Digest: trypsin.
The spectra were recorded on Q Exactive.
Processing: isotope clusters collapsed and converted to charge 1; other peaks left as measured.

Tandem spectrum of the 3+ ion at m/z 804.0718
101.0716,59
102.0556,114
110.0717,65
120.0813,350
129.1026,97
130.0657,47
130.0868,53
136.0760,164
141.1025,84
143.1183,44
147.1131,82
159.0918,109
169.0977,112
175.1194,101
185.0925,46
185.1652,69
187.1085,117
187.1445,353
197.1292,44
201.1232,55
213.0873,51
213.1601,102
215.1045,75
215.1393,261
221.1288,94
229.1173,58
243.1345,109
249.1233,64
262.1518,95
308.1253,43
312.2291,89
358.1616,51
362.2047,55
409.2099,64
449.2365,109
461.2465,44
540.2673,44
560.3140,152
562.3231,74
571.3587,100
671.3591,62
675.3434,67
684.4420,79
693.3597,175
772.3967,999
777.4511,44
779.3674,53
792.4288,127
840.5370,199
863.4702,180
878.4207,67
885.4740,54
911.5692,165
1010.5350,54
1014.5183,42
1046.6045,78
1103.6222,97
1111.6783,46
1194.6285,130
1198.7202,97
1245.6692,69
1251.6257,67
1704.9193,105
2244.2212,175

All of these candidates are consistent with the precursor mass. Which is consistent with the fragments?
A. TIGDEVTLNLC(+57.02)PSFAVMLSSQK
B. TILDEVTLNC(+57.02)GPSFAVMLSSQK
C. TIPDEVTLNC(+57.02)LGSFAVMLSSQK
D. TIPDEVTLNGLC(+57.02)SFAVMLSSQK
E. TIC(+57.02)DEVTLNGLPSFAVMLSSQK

B fits best. For the b and y ions, the match counts are 10 for A, 12 for B, 9 for C, 9 for D and 10 for E.

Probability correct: 99%
Peaks accounted for:
187.1445,a2
120.0813,immonium F
215.1393,b2
863.4702,y8
693.3597,y6
1194.6285,y11
792.4288,y7
102.0556,immonium E
449.2365,y4
129.1026,y1-18
147.1131,y1
562.3231,y5
1251.6257,y12
675.3434,y6-18
671.3591,b6
101.0716,immonium Q
229.1173,int LD
362.2047,y3
201.1232,int VT
1010.5350,y9
130.0868,y1-17
358.1616,int LDE
185.0925,int PS
197.1292,b2-18